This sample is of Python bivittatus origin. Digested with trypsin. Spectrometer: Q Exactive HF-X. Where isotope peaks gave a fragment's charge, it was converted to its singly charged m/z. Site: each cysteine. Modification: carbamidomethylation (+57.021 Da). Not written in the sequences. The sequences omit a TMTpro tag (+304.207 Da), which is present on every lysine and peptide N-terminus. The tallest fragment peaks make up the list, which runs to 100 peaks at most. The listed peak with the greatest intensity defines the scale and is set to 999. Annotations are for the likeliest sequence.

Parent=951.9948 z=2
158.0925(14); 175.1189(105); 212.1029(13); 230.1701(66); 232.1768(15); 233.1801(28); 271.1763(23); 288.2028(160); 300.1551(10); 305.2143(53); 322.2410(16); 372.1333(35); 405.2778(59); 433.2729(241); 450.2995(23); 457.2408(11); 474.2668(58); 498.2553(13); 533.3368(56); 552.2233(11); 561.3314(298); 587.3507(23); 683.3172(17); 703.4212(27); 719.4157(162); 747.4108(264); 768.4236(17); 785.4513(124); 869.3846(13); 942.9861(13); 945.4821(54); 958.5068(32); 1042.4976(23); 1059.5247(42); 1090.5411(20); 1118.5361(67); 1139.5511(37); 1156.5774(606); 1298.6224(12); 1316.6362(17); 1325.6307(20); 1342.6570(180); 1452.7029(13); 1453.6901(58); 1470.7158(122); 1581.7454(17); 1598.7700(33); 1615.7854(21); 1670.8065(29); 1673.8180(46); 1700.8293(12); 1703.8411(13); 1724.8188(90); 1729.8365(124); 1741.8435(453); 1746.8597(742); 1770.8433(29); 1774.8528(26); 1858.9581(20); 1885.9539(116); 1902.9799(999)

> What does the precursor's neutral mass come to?
Multiplying (m/z − 1.00728) by 2 gives a neutral mass of 1901.975 Da.

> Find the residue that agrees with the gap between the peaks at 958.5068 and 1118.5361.
Spacing 160.0293 -> cysteine (C) with carbamidomethylation, residue mass 160.0306.

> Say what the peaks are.
y1+ 175.1189, y2+ 288.2028, y4+ 474.2668, y5+ 587.3507, y7+ 785.4513, y8+ 945.4821, y9+ 1059.5247, y10+ 1156.5774, y11+ 1342.6570, y12+ 1470.7158, b1+ 433.2729, b2+ 561.3314, b3+ 747.4108, b5+ 958.5068, b6+ 1118.5361, b8+ 1316.6362, b11+ 1615.7854, y1-NH3+ 158.0925, y2-NH3+ 271.1763, y4-NH3+ 457.2408, y7-NH3+ 768.4236, y9-NH3+ 1042.4976, y10-NH3+ 1139.5511, y11-NH3+ 1325.6307, y12-H2O+ 1452.7029, y12-NH3+ 1453.6901, b8-H2O+ 1298.6224, b11-NH3+ 1598.7700, a1+ 405.2778, a2+ 533.3368, a3+ 719.4157, a6+ 1090.5411, p-H2O++ 942.9861, p+ 1902.9799, PN internal 212.1029, IGE internal 300.1551, PNC internal 372.1333, PTIGE internal 498.2553, PNCPTI internal 683.3172, intact tag 305.2143

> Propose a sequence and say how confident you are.
1. QQWPNCPTIGEIR (99%)